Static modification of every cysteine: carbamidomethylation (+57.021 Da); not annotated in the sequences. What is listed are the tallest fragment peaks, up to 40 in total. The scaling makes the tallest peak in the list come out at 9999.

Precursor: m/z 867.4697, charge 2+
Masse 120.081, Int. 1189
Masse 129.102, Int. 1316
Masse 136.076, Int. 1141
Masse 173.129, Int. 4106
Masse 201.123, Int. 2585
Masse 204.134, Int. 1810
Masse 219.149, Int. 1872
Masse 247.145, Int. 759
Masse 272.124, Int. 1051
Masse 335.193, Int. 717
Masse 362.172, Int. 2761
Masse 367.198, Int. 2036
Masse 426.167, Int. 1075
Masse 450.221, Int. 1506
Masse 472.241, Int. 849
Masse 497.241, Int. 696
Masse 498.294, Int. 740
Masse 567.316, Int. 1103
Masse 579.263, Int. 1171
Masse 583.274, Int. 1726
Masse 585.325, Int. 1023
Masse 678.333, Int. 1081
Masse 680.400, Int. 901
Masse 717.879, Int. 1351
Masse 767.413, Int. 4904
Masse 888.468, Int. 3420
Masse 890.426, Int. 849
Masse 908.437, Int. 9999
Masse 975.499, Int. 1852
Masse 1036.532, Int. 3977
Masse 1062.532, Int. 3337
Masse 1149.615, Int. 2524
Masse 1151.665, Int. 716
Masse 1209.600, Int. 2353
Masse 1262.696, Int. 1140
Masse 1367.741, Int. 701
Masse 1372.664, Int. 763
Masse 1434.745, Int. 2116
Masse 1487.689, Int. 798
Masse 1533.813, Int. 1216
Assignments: {"204.134": "y2", "367.198": "y3", "583.274": "y5", "908.437": "y8", "1036.532": "y9", "1149.615": "y10", "1262.696": "y11", "1434.745": "y13", "717.879": "y13²⁺", "1533.813": "y14", "767.413": "y14²⁺", "201.123": "b2", "472.241": "b5", "585.325": "b6", "1151.665": "b11", "1367.741": "b13", "129.102": "y1-H2O", "890.426": "y8-H2O", "567.316": "b6-H2O", "680.400": "b7-H2O", "173.129": "a2", "272.124": "VGD internal", "136.076": "Imm-Y"}
Call: TVVGDLLKPLN(deam)SEYGK - 98%
PTMs: deamidation on N11; Elemental formula: C78H128N18O26; Calculated monoisotopic mass: 1732.9247 Da; Mass error: +0.1 ppm; Intensity explained: 65%; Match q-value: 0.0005; Taxon: Pisum sativum; Observed mass: 1732.925 Da; Residues the ladder does not order: T1-V2, G4-D5, P9-N11, S12-E13, G15-K16

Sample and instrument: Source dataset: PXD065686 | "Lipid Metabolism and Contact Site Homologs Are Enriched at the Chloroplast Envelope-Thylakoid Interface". Origin (species): Lathyrus oleraceus. Conditions of this sample: material: chloroplast membrane fraction; extract: sucrose gradient membrane fraction, in-gel tryptic digest. Proteins were subjected to digestion with trypsin. Instrument | Orbitrap Eclipse.